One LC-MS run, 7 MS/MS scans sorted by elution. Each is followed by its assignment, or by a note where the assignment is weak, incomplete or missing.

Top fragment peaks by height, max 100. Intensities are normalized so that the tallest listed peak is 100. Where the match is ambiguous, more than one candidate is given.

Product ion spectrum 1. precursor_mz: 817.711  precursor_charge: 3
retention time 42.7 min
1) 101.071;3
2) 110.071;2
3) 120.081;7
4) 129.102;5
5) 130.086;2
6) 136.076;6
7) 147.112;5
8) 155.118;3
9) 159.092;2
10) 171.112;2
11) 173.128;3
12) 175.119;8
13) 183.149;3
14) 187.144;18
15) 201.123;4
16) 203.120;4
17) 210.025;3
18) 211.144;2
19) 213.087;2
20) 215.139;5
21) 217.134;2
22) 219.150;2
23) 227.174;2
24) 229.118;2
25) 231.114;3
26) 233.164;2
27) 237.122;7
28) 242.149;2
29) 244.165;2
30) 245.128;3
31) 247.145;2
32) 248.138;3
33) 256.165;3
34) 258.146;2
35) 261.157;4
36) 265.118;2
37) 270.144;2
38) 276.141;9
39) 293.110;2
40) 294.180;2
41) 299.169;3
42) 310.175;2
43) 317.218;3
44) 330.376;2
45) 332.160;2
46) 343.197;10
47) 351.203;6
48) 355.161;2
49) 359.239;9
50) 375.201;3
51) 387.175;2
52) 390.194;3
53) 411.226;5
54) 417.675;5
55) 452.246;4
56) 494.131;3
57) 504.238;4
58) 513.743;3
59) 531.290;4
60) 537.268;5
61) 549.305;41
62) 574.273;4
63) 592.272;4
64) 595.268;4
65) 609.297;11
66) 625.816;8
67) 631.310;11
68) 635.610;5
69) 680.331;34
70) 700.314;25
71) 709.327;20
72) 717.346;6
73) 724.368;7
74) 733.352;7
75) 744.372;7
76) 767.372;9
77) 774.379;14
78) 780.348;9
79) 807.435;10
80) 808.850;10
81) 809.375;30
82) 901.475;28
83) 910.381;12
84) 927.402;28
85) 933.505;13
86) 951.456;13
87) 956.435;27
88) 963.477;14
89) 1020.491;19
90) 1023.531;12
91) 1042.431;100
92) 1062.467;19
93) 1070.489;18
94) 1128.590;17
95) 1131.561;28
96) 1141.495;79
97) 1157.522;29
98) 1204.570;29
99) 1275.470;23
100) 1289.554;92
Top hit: VMPFSTAC(+57.02)STPLSNFEAGQNYK via the M+2 peak, high, 90%
Elemental formula: C107H161N27O35S2
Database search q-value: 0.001
Residues whose order the peaks leave open: V1-M2, P3-L12, G18-N20
Explained peaks: 101.071 (Imm-Q), 120.081 (Imm-F), 129.102 (y1-H2O), 130.086 (y1-NH3), 136.076 (Imm-Y), 147.112 (y1), 203.120 (a2), 231.114 (b2), 310.175 (y2), 332.160 (y6-NH3^2+), 592.272 (y5-NH3), 609.297 (y5), 680.331 (y6), 809.375 (y7), 956.435 (y8), 1070.489 (y9), 1157.522 (y10)

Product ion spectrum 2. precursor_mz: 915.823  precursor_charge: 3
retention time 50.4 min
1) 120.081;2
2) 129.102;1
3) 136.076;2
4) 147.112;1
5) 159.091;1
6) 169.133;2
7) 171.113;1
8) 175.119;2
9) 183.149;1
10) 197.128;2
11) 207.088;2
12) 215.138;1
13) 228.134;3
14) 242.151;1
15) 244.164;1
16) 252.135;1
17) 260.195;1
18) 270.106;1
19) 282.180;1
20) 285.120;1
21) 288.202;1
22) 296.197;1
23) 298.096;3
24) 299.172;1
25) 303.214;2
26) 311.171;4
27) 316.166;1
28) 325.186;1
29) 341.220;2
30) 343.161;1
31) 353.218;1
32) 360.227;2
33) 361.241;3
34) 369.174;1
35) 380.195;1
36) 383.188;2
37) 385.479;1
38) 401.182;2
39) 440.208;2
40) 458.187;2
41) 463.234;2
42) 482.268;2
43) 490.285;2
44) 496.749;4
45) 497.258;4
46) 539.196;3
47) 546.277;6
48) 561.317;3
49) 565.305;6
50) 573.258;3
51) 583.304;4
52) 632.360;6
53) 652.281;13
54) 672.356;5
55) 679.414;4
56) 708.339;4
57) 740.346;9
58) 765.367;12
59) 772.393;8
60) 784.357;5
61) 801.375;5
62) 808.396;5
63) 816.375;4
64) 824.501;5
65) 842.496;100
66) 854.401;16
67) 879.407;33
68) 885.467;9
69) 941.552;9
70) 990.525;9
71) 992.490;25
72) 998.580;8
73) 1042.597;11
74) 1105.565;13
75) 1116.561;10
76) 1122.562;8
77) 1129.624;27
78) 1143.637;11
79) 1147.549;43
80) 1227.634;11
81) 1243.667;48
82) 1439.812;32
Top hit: HC(+57.02)P(+15.99)GAILNIISNPVNSTVPIAAETLK, moderate, 70%
Explained peaks: 129.102 (y1-H2O), 147.112 (y1), 169.133 (PV-CO internal), 197.128 (PV internal), 215.138 (TL internal), 228.134 (LN internal), 260.195 (y2), 270.106 (b5^2+), 282.180 (PIA internal), 298.096 (b2), 311.171 (NPV internal), 353.218 (PIAA internal), 361.241 (y3), 383.188 (b7^2+), 440.208 (b8^2+), 490.285 (y4), 496.749 (b9^2+), 539.196 (b5), 561.317 (y5), 583.304 (PIAAET internal), 632.360 (y6), 652.281 (b6), 765.367 (b7), 824.501 (y8-H2O), 842.496 (y8), 879.407 (b8), 941.552 (y9), 992.490 (b9), 1042.597 (y10), 1105.565 (b10), 1129.624 (y11), 1243.667 (y12), 1439.812 (y14)

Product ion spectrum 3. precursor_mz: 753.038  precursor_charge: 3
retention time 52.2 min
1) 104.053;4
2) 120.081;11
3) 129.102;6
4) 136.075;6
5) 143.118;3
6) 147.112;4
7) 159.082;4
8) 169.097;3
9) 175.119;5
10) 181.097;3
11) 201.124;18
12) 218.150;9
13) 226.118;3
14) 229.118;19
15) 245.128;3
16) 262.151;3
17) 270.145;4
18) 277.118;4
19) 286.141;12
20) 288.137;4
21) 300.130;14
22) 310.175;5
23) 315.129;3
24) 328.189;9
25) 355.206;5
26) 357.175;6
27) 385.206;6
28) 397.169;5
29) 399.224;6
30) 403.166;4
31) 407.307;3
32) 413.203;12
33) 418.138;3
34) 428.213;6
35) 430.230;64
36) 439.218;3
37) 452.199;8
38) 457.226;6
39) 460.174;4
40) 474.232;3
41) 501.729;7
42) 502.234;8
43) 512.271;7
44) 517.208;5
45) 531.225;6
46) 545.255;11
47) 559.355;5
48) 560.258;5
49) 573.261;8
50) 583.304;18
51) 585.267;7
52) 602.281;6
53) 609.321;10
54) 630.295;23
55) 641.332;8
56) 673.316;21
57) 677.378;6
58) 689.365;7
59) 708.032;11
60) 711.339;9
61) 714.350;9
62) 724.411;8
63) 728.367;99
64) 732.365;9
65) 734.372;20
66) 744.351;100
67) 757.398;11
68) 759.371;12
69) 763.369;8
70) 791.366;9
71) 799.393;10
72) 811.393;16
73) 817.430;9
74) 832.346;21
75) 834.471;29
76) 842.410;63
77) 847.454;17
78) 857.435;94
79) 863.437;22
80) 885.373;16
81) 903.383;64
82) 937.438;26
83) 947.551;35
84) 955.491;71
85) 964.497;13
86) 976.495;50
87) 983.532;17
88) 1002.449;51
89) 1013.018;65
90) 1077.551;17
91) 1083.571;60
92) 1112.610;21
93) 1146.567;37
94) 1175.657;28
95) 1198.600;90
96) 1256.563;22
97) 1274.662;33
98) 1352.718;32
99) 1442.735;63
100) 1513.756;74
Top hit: LC(+71.04)DQVSDAVLDAVLAQDPDAK, moderate, 75%
Explained peaks: 129.102 (y1-H2O), 147.112 (y1), 201.124 (y2-NH3), 218.150 (y2), 286.141 (DAV internal), 288.137 (b2), 315.129 (AQD internal), 328.189 (VLD internal), 399.224 (DAVL internal), 403.166 (b3), 413.203 (y4-NH3), 418.138 (C(+71.04)DQ internal), 428.213 (LAQD internal), 430.230 (y4), 517.208 (C(+71.04)DQV internal), 531.225 (b4), 545.255 (y5), 630.295 (b5), 673.316 (y6), 744.351 (y7), 832.346 (b7), 857.435 (y8), 885.373 (b8-H2O), 903.383 (b8), 976.495 (y19-H2O^2+), 1002.449 (b9), 1513.756 (b14)

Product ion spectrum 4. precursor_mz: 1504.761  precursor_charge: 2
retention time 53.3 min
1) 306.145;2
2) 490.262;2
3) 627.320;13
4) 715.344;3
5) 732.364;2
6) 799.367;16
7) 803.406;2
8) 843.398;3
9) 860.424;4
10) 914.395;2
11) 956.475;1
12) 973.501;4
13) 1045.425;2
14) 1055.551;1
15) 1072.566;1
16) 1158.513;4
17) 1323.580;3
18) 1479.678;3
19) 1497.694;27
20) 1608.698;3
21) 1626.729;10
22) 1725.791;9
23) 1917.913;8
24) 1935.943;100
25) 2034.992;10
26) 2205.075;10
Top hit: YAAIAQNAGLVPIVEPEILMDGDHSIDR via the M+1 peak, very high, 99%
Elemental formula: C132H211N35O43S
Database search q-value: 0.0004
From protein: Fructose-bisphosphate aldolase (PPAR00522_LOCUS4779, A0A7S0USX9)
Location: 33-60
Residues whose order the peaks leave open: Y1-A3, I4-A5, Q6-N7, P12-I13, P16-I18, G22-D23, H24-R28
Explained peaks: 306.145 (b3), 490.262 (b5), 627.320 (y5), 715.344 (b7-NH3), 732.364 (b7), 799.367 (y7), 803.406 (b8), 843.398 (b9-NH3), 860.424 (b9), 914.395 (y8), 956.475 (b10-NH3), 973.501 (b10), 1045.425 (y9), 1055.551 (b11-NH3), 1072.566 (b11), 1158.513 (y10), 1479.678 (y13-H2O), 1497.694 (y13), 1626.729 (y14), 1725.791 (y15), 1917.913 (y17-H2O), 1935.943 (y17), 2034.992 (y18)

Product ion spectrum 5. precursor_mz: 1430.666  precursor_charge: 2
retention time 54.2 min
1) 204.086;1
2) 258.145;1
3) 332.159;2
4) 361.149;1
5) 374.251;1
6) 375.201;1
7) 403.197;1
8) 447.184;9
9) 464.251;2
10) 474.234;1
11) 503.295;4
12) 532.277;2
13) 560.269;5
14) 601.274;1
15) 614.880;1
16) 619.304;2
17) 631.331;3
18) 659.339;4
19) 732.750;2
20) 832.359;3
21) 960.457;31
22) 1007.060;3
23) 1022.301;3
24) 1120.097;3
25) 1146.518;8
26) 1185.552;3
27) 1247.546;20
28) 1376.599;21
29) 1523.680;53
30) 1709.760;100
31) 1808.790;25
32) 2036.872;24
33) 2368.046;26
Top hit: GLSYAPYADLVWFETGEPNMDEARK via the M+1 peak, high, 90%
Elemental formula: C129H187N31O41S
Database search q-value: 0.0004
From protein: Isocitrate lyase (PPAR00522_LOCUS6381, A0A7S0YDB3)
Location: 34-58
Residues whose order the peaks leave open: G1-S3, Y4-V11, E14-T15, G16-E17, P18-D21, A23-K25
Explained peaks: 258.145 (b3), 332.159 (YAP internal), 374.251 (y3), 403.197 (b4-H2O), 447.184 (PYAD internal), 474.234 (b5-H2O), 503.295 (y4), 560.269 (PYADL internal), 659.339 (PYADLV internal), 960.457 (y8), 1146.518 (y10), 1376.599 (y12), 1523.680 (y13), 1709.760 (y14)

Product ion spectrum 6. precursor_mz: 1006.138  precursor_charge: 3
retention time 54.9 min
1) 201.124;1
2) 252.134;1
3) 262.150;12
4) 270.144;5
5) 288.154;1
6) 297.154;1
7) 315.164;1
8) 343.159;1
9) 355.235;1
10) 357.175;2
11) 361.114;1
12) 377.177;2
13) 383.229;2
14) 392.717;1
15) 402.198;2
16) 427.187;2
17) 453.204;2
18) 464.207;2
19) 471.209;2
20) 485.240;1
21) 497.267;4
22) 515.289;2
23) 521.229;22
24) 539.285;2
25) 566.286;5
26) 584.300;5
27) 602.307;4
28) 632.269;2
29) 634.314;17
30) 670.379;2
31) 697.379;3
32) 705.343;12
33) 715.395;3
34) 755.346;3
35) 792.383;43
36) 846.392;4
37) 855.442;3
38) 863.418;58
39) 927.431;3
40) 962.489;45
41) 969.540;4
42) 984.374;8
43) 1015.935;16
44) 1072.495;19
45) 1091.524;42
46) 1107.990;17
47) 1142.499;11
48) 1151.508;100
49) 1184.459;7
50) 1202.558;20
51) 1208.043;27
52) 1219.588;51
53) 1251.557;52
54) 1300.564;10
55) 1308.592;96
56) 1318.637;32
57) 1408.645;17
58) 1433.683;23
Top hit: ISSINSISALC(+57.02)EASGADVQEVASAIGSDSR plus a sodium ion in place of a proton (+21.982 Da), site not determined, high, 90%
From protein: UDP-glucose 6-dehydrogenase (PPAR00522_LOCUS13861, A0A7S0YIZ8)
Location: 228-257
Explained peaks: 201.124 (b2), 262.150 (y2), 270.144 (b3-H2O), 288.154 (b3), 297.154 (SIN-H2O internal), 315.164 (SIN internal), 343.159 (DVQ internal), 357.175 (VQE internal), 377.177 (y3), 383.229 (b4-H2O), 402.198 (SSIN internal), 464.207 (y4), 497.267 (b5-H2O), 515.289 (b5), 521.229 (y5), 584.300 (b6-H2O), 602.307 (b6), 634.314 (y6), 697.379 (b7-H2O), 705.343 (y7), 715.395 (b7), 792.383 (y8), 846.392 (y9-NH3), 855.442 (b9-H2O), 863.418 (y9), 962.489 (y10), 1015.935 (y20^2+), 1091.524 (y11), 1107.990 (y22^2+), 1142.499 (y23-H2O^2+), 1151.508 (y23^2+), 1202.558 (y12-NH3), 1208.043 (y24^2+), 1219.588 (y12), 1251.557 (y25^2+), 1308.592 (y26^2+), 1318.637 (y13), 1408.645 (y28^2+), 1433.683 (y14)

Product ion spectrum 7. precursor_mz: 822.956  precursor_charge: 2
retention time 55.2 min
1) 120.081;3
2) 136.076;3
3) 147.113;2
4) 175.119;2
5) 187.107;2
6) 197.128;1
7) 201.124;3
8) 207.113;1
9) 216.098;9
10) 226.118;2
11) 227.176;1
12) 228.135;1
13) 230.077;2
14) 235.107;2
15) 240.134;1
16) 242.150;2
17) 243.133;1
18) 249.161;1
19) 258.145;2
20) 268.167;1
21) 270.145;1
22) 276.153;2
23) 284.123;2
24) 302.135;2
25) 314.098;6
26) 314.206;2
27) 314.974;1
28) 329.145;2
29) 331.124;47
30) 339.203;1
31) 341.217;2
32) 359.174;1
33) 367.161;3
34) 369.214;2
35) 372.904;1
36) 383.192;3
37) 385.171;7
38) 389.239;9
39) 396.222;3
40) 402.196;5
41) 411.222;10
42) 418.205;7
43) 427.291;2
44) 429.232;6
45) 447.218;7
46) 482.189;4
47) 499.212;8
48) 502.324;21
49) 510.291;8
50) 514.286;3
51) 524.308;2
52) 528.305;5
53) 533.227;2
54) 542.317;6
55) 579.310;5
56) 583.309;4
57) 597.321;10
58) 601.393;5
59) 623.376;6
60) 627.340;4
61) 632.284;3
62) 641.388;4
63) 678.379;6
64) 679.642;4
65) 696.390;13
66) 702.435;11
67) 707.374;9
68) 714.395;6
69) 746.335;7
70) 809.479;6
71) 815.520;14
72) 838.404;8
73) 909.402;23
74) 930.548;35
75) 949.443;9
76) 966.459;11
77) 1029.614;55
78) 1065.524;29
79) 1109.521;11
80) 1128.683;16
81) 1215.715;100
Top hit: TNDVSVVDLTVLLEK, very high, 99%
Elemental formula: C72H125N17O26
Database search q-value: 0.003
Residues whose order the peaks leave open: T1-N2
Explained peaks: 147.113 (y1), 187.107 (VS internal), 201.124 (TV internal), 216.098 (b2), 227.176 (LL internal), 230.077 (ND internal), 243.133 (LE internal), 258.145 (y2-H2O), 276.153 (y2), 284.123 (DVS-H2O internal), 302.135 (DVS internal), 314.098 (b3-NH3), 314.206 (LTV internal), 329.145 (NDV internal), 331.124 (b3), 389.239 (y3), 427.291 (LTVL internal), 429.232 (VDLT internal), 499.212 (b5-H2O), 502.324 (y4), 601.393 (y5), 702.435 (y6), 815.520 (y7), 930.548 (y8), 1029.614 (y9), 1128.683 (y10), 1215.715 (y11)

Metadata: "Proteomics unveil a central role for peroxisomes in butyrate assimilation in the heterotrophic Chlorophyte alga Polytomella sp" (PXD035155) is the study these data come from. Organism: Polytomella sp. SAG 198.80. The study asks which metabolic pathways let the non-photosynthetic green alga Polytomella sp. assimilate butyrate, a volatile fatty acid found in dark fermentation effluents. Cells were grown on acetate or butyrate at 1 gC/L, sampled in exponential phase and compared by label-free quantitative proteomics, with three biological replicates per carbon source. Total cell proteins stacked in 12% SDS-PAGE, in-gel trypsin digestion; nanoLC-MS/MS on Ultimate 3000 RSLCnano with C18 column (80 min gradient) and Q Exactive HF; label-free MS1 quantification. Sample details: strain: SAG 198.80; material: cells; medium: HBP medium with butyrate (1 gC/L); time: exponential growth phase. The enzyme used for digestion was trypsin. Which instrument? Q Exactive HF.